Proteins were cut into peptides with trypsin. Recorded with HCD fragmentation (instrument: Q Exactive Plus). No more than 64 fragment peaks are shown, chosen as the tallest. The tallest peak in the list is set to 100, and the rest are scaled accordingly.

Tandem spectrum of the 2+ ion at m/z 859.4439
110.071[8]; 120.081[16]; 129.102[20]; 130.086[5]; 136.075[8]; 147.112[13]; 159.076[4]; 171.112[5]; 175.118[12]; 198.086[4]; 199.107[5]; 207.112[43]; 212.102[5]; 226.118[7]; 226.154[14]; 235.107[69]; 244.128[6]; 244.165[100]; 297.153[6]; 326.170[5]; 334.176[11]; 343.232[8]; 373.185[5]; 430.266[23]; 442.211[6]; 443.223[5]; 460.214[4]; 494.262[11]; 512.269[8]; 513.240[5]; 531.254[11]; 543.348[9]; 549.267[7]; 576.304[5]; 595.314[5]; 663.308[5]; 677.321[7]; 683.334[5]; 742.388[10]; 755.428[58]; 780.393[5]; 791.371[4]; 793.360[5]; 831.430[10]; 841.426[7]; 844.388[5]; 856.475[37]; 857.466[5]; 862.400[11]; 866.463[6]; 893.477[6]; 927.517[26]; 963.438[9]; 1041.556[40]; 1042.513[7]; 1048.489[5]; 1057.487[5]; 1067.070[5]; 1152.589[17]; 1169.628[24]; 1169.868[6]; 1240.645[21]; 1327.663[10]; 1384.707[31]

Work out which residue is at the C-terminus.
Lysine [K].

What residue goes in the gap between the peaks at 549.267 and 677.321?
A difference of 128.054 is observed; it matches glutamine (Q), residue mass 128.059.

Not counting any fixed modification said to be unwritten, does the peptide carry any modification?
Modifications to report: none.

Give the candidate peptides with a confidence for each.
* SFVGSAQNATPDISVPK 99%

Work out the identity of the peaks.
immonium F 120.081 | y1-H2O 129.102 | y1-NH3 130.086 | y1 147.112 | internal SA 159.076 | internal TP-CO 171.112 | internal TP 199.107 | a2 207.112 | internal VGS-H2O 226.118 | y2-H2O 226.154 | b2 235.107 | internal VGS 244.128 | y2 244.165 | internal PDI 326.170 | b3 334.176 | y3 343.232 | b4-H2O 373.185 | y4 430.266 | b5-H2O 460.214 | y10-H2O 2+ 512.269 | b6-H2O 531.254 | y5 543.348 | b6 549.267 | y11-H2O 2+ 576.304 | b7 677.321 | y15 2+ 742.388 | y7 755.428 | b8 791.371 | b9-H2O 844.388 | y8 856.475 | b9 862.400 | y9 927.517 | b10 963.438 | y10 1041.556 | y11-NH3 1152.589 | y11 1169.628 | y12 1240.645 | y13 1327.663 | y14 1384.707

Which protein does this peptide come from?
Uncharacterized protein (AXG93_684s1370, A0A176W709), residues 253 to 269.

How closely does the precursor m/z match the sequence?
The error is +2.9 ppm, given a calculated m/z of 859.4414.